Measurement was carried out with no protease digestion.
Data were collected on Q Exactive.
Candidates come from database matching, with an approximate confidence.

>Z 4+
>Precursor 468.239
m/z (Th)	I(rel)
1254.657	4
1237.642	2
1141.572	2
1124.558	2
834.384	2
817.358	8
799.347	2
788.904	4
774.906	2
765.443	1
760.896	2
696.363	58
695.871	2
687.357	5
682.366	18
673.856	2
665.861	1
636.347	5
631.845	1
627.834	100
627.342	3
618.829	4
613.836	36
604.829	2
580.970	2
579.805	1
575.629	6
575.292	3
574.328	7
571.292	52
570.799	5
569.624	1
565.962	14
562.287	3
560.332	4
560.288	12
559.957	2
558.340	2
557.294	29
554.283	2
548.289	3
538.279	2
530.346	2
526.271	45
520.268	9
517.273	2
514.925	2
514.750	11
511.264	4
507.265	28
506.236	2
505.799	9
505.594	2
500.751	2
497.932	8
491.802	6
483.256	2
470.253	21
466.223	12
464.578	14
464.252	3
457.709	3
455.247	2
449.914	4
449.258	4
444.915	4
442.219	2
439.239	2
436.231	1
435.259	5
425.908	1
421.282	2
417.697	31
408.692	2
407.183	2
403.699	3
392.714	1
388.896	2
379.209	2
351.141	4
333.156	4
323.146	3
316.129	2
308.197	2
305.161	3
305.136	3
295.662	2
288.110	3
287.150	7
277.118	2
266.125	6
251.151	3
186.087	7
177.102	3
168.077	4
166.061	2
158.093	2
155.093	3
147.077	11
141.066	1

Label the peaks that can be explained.
y1 +Q at 147.08; y8++ at 470.25; y14+++ at 580.97; b6 at 834.38; b6++ at 417.70; b7++ +P at 466.22; b8++ +P at 514.75; b9 +I at 1141.57; b9++ at 571.29; b10 +I at 1254.66; b10++ at 627.83; b11++ +H at 696.36; b11+++ at 464.58; b12+++ +Q at 507.27; b13++ +G at 788.90; b13+++ at 526.27; b14+++ +F at 575.29; y2-NH3 at 277.12; y3-H2O at 333.16; b6-NH3 at 817.36; b6-H2O++ at 408.69; b7-NH3++ at 457.71; b8-NH3++ at 506.24; b9-NH3 at 1124.56; b9-H2O++ at 562.29; b10-NH3 at 1237.64; b10-H2O++ at 618.83; b11-H2O++ at 687.36; int QG-CO at 158.09; int QG at 186.09; int IH at 251.15; int HQ at 266.13; int PPI at 308.20; int HQG at 323.15; int IHQ at 379.21; int PPII at 421.28; int IHQG at 436.23; int PPIIH at 558.34

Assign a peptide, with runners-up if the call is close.
EDRRYNPPIIHQGFQ (99%)